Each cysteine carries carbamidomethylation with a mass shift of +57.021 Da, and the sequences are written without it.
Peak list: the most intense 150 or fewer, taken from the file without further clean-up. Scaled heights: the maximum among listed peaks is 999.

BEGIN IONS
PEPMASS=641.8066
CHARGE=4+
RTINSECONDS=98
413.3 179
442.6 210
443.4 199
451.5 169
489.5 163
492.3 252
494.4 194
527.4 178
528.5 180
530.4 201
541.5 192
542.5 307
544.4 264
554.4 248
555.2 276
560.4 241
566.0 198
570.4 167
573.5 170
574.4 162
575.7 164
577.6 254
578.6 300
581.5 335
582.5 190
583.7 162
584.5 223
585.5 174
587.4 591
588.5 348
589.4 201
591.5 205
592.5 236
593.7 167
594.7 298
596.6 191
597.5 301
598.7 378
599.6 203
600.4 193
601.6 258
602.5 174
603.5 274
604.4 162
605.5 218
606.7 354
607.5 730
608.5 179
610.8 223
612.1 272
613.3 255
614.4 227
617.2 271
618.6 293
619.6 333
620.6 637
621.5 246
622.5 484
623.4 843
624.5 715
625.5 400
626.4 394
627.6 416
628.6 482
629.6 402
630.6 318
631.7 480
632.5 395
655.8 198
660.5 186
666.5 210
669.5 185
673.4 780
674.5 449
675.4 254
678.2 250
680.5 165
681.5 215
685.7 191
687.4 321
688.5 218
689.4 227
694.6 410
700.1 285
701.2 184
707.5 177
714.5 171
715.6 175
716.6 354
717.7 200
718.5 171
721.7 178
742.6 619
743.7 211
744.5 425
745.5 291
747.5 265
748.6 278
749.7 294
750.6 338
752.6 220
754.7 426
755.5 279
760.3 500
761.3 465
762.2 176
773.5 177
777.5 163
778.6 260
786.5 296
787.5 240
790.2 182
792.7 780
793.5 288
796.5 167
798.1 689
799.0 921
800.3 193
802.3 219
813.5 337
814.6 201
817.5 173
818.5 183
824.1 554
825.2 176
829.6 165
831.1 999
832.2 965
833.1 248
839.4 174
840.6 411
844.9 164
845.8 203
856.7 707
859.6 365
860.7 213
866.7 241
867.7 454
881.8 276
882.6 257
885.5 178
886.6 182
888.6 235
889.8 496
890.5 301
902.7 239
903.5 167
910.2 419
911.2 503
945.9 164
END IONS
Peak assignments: y4 = 544.4 | y5 +E = 673.4 | y6 +I = 786.5 | y7 +V = 885.5 | y12^2+ = 742.6 | y13^2+ +Y = 824.1 | y14^2+ +A = 859.6 | b4 = 413.3 | b7 +EM[Oxidation]A = 760.3 | b15^2+ = 840.6 | y5 iso1 = 674.5
Possible sequences:
- GLIEEM[Oxidation]ASAYEDPKEVIEFYSK - firm
Molecular formula: C115H174N24O40S; Calculated monoisotopic mass: 2563.2040 Da; Mass error: -2.6 ppm; Matched intensity: 10%; Backbone bonds with an ion: 9 of 21; Neutral mass: 2563.197 Da; Residues the ladder does not order: G1-E4, E5-A7, E11-E15, F19-K22

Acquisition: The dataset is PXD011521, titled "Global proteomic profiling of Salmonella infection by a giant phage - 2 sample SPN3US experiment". Cells pelleted and boiled in SDS buffer; SDS-PAGE with six gel slices per lane; TCEP reduction, iodoacetamide alkylation, trypsin digestion; label-free HPLC-ESI-MS/MS on an LTQ Orbitrap Velos Pro. Peptides were generated by digestion with trypsin. The instrument used was LTQ Orbitrap Velos. Fragment m/z values are accurate only to about 0.5.